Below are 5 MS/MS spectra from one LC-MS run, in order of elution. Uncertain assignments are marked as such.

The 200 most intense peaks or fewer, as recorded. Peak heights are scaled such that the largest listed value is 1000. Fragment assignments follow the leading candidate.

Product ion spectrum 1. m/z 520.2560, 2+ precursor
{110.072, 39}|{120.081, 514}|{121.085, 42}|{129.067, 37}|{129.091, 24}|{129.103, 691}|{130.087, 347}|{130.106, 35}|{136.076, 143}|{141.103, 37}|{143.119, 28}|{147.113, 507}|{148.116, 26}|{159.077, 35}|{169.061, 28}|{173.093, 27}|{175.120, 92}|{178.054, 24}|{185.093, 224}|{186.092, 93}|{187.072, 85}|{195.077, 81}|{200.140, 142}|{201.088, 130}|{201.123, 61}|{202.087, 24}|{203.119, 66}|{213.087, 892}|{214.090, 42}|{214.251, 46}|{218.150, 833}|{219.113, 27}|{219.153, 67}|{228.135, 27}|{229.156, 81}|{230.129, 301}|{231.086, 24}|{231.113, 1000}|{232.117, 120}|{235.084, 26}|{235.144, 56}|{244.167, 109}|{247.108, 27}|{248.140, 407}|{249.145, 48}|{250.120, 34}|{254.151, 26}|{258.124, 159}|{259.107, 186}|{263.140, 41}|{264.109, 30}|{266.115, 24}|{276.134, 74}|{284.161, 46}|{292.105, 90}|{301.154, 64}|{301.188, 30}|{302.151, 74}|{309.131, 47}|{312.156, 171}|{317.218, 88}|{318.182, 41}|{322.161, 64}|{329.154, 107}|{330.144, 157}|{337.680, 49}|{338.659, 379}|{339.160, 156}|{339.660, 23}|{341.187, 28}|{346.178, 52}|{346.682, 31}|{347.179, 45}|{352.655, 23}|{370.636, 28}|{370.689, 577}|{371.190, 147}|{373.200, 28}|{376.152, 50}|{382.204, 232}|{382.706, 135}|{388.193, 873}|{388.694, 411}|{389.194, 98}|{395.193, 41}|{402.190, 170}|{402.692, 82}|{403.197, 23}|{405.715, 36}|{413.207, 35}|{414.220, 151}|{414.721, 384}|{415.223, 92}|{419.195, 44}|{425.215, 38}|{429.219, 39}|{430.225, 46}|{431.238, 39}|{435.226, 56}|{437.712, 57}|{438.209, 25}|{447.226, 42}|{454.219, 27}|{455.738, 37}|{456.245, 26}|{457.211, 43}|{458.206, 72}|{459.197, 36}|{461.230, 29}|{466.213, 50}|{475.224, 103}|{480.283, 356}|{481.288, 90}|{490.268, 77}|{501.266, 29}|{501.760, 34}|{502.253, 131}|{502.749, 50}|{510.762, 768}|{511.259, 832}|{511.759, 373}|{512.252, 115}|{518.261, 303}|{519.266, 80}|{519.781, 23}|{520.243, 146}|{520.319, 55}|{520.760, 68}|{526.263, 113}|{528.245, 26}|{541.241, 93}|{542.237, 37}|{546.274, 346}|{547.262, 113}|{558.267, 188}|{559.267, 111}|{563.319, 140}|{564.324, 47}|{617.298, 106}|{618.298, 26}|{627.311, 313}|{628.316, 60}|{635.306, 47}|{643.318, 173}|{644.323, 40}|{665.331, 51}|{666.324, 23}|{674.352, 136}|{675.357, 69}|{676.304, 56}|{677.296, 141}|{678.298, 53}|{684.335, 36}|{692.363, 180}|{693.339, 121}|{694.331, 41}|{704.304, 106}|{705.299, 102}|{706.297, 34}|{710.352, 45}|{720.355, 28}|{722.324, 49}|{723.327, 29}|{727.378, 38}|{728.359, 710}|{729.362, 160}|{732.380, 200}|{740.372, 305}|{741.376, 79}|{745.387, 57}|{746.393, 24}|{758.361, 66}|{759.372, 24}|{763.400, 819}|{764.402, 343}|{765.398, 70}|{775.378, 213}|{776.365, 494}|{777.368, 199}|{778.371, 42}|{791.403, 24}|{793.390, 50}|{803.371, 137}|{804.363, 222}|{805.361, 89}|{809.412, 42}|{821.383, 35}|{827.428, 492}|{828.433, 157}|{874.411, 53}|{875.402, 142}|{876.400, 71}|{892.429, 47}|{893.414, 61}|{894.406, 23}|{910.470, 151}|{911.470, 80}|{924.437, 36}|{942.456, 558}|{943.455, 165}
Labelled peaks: 136.076 immonium Y | 175.120 y1+ | 185.093 a2+ | 195.077 b2-H2O+ | 213.087 b2+ | 214.090 b2+ M+1 | 284.161 a3+ | 312.156 b3+ | 395.193 b4-H2O+ | 413.207 b4+ | 414.220 y7++ | 425.215 y3+ | 526.263 y4+ | 627.311 y5+ | 628.316 y5+ M+1 | 710.352 y6-H2O+ | 728.359 y6+ | 729.362 y6+ M+1 | 809.412 y7-H2O+ | 827.428 y7+ | 828.433 y7+ M+1 | 924.437 y8-H2O+ | 942.456 y8+ | 943.455 y8+ M+1
Sequence: PDVTTTYSR (99%)
Mods: none
Formula: C44H70N12O17
Bond coverage: 7 of 8

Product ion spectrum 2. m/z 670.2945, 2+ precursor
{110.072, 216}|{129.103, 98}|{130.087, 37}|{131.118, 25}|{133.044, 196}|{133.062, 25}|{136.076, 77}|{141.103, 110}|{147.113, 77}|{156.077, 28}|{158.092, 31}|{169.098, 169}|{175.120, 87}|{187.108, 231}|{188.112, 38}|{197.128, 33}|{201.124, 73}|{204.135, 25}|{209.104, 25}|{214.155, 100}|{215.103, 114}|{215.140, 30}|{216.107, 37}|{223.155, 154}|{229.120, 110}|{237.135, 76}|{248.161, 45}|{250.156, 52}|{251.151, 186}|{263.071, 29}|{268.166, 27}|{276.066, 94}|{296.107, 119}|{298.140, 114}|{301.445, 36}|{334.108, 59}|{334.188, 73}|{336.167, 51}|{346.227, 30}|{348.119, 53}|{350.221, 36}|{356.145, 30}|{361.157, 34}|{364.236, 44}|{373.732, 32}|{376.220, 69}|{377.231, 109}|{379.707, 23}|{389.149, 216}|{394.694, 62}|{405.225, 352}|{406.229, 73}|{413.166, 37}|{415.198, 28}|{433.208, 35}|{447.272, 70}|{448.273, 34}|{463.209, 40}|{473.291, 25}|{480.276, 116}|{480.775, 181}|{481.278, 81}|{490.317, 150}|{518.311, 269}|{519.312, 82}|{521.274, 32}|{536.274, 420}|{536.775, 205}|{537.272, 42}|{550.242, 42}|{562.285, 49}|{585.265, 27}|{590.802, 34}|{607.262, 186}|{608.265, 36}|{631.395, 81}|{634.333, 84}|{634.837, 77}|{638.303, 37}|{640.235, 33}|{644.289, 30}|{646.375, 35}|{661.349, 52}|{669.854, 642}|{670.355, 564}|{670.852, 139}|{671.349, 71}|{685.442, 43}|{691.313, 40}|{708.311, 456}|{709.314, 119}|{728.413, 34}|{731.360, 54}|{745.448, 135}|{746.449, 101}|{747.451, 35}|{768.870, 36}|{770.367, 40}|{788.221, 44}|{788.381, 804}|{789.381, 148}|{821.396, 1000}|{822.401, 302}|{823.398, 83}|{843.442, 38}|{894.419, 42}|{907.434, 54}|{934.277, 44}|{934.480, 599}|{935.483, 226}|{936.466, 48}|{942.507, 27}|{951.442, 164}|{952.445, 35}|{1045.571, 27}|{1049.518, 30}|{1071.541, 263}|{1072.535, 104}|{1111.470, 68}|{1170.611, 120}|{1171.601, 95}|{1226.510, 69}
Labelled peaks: 129.103 y1-H2O+ | 130.087 y1-NH3+ | 133.044 immonium C(cam) | 136.076 immonium Y | 147.113 y1+ | 201.124 a2+ | 229.120 b2+ | 248.161 y2+ | 361.157 a3+ | 376.220 y4+ | 389.149 b3+ | 394.694 y7++ | 562.285 y5+ | 770.367 y7-H2O+ | 788.381 y7+ | 789.381 y7+ M+1 | 951.442 y8+ | 952.445 y8+ M+1 | 1111.470 y9+ | 1226.510 y10+
Sequence: IDC[Carbamidomethyl]YPEE[Carbamidomethyl]GATK (70%)

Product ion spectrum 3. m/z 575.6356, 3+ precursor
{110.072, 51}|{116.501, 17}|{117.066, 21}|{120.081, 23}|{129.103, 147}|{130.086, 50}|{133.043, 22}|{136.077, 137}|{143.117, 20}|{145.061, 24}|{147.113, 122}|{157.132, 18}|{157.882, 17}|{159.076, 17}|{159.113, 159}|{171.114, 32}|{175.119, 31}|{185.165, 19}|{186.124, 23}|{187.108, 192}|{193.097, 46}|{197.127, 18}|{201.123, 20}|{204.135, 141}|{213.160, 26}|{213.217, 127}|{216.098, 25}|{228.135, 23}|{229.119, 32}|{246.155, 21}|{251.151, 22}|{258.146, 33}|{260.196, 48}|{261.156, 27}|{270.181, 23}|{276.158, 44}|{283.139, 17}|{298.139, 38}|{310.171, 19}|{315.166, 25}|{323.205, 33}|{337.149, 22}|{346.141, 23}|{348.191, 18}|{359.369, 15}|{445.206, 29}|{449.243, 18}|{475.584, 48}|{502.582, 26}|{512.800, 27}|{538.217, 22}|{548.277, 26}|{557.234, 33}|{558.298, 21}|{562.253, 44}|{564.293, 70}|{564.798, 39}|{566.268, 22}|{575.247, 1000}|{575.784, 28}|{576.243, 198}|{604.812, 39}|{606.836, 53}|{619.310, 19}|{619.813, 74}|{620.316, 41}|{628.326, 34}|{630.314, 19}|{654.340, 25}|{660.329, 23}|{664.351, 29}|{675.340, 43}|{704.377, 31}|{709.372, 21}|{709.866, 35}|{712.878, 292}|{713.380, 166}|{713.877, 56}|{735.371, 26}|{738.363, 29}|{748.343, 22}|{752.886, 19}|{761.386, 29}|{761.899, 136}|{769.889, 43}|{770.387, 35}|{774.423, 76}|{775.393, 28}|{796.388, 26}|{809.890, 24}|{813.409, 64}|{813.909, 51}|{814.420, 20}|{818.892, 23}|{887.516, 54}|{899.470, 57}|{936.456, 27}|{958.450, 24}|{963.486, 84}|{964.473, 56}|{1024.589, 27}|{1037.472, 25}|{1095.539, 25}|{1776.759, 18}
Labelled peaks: 110.072 immonium H | 159.113 a2+ | 175.119 y1+ | 186.124 y3-H2O++ | 187.108 b2+ | 283.139 b3-H2O+ | 323.205 y5++ | 475.584 y12+++ | 512.800 y8++ | 606.836 y10++ | 664.351 y11++ | 704.377 y12-NH3++ | 712.878 y12++ | 713.380 y12++ M+1 | 713.877 y12++ M+2 | 761.386 y13-NH3++ | 769.889 y13++ | 770.387 y13++ M+1 | 813.409 y14++ | 813.909 y14++ M+1 | 887.516 y7+ | 1024.589 y8+
Sequence: VSNPDSTHIEAK[Carbamidomethyl]LTR (60%) or VSNPDSTHIE[Carbamidomethyl]AKLTR (5%)

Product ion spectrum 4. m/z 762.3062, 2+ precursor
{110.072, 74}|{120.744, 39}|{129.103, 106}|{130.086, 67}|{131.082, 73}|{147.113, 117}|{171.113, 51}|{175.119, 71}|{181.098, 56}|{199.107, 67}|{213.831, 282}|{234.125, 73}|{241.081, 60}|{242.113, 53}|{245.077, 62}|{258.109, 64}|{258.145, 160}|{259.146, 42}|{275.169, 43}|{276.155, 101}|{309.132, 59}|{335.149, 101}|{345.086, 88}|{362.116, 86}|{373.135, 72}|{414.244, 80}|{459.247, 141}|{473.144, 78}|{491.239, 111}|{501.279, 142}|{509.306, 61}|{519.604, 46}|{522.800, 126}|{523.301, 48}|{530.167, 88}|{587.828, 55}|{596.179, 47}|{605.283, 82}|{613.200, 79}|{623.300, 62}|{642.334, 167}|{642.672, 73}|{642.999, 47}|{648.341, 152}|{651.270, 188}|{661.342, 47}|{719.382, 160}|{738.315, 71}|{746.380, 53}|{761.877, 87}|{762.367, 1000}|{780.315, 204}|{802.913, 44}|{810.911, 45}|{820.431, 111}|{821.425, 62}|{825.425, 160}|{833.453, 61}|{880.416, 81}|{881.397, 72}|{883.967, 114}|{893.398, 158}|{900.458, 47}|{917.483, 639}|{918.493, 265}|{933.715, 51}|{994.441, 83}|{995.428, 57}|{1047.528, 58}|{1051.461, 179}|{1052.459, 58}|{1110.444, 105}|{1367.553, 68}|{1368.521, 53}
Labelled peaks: 175.119 y1+ | 335.149 y2+ | 345.086 b4+ | 473.144 b5+ | 491.239 y4+ | 530.167 b6+ | 613.200 b7-H2O+ | 651.270 y5+ | 780.315 y6+ | 893.398 y7+ | 994.441 y8+ | 1051.461 y9+ | 1052.459 y9+ M+1
Sequence: C[Pyro-carbamidomethyl]SGGQGTLEC[Carbamidomethyl]GVC[Carbamidomethyl]R (70%)

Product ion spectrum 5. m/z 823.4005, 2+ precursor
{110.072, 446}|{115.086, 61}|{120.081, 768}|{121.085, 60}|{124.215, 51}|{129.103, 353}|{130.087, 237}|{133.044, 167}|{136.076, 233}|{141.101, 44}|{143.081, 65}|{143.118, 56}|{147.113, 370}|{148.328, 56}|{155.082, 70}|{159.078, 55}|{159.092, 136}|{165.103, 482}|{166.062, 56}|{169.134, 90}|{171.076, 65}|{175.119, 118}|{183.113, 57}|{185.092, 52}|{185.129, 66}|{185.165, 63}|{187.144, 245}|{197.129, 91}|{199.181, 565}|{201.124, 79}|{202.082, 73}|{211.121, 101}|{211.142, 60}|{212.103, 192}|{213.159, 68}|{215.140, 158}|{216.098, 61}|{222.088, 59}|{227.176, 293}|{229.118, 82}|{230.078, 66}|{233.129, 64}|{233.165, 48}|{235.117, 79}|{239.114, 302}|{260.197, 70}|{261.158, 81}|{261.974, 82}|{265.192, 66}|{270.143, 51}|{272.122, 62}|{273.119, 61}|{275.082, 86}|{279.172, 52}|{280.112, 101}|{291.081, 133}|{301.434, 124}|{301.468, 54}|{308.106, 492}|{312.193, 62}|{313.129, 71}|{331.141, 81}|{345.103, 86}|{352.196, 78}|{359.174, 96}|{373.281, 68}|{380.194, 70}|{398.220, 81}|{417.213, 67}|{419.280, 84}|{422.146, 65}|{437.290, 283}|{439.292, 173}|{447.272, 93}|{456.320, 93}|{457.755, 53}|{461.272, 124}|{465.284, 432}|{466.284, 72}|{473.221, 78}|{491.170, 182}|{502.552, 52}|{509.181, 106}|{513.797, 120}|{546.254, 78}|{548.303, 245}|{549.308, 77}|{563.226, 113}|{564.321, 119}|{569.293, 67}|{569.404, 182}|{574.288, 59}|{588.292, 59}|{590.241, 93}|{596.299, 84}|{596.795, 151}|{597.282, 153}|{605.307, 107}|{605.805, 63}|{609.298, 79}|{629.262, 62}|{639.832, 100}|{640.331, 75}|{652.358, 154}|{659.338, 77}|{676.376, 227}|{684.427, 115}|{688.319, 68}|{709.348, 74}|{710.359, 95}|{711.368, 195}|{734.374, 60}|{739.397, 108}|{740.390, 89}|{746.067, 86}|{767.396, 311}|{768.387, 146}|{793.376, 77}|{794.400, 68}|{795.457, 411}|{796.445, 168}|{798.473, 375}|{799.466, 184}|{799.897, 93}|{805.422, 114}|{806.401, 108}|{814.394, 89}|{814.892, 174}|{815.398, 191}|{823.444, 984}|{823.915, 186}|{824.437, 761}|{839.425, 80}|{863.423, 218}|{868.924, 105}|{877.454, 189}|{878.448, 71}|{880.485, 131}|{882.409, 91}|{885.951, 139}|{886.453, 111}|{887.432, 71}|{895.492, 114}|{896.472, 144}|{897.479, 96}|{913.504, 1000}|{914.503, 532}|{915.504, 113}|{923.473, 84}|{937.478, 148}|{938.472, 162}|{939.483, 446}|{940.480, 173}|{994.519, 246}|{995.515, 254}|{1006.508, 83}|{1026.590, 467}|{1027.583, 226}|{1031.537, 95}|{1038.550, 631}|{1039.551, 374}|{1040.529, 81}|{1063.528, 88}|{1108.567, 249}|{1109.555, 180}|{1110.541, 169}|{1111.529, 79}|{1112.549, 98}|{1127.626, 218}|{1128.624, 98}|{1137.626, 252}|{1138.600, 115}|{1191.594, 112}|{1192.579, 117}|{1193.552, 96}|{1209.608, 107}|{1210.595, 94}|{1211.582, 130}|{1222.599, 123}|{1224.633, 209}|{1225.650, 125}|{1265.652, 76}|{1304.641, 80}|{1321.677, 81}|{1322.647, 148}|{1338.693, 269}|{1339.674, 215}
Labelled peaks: 120.081 immonium F | 121.085 immonium F M+1 | 129.103 y1-H2O+ | 130.087 y1-NH3+ | 133.044 immonium C(cam) | 136.076 immonium Y | 147.113 y1+ | 280.112 a2+ | 308.106 b2+ | 422.146 b3+ | 461.272 y4+ | 491.170 b4-H2O+ | 509.181 b4+ | 548.303 y5+ | 549.308 y5+ M+1 | 590.241 b5-H2O+ | 711.368 y6+ | 814.394 precursor-H2O++ | 814.892 precursor-NH3++ | 815.398 precursor-NH3++ M+1 | 939.483 y8+ | 940.480 y8+ M+1 | 1038.550 y9+ | 1039.551 y9+ M+1 | 1137.626 y10+ | 1224.633 y11+ | 1321.677 y12-NH3+ | 1338.693 y12+
Sequence: FC[Carbamidomethyl]NSVVDLYSNLSK (99%)
Mods: carbamidomethylation on C2
Formula: C72H112N18O24S
Bond coverage: 9 of 13

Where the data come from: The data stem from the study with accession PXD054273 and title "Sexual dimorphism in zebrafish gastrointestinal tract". This sample is of Danio rerio origin. Label-free proteomics of the zebrafish gastrointestinal tract to identify proteins underlying sexual dimorphism in digestion, absorption and drug metabolism. Conditions of this sample: material: gastrointestinal tract. The proteins were cleaved with trypsin. Peptides were fragmented with HCD and the spectra were recorded on Q Exactive HF.